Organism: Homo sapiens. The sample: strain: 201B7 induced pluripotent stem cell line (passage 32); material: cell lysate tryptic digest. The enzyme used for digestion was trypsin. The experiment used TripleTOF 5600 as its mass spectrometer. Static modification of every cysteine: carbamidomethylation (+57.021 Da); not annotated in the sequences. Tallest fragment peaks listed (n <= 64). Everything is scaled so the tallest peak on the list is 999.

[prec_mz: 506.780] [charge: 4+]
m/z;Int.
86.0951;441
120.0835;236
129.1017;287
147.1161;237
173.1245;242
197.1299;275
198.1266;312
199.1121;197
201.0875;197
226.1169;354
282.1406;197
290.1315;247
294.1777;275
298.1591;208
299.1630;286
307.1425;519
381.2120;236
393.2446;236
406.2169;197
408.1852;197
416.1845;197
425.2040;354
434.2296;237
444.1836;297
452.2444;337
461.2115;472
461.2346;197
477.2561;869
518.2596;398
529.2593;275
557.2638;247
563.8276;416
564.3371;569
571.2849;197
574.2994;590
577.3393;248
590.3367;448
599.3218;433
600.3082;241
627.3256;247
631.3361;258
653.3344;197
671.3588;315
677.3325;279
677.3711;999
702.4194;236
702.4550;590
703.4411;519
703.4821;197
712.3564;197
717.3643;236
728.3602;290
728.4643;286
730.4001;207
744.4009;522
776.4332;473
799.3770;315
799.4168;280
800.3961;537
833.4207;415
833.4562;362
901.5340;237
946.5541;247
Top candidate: APPSVFAEVPQAQPVLVFK (90%)
Chemical formula: C97H150N22O25
Calculated mass: 2023.1142 Da
Explained intensity: 20%
Bond coverage: 8 of 18
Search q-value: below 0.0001
From protein: Aspartate aminotransferase, cytoplasmic (GOT1, P17174)
Protein positions: 2-20
Observed mass: 2023.091 Da
Annotation: Imm-L/I = 86.10, y1-H2O = 129.10, y3 2+ = 197.13, y2 = 294.18, y3 = 393.24, b5-H2O = 434.23, b5 = 452.24, y10 2+ = 563.83, b6 = 599.32, y6 = 702.46, b8 = 799.38, y8 = 901.53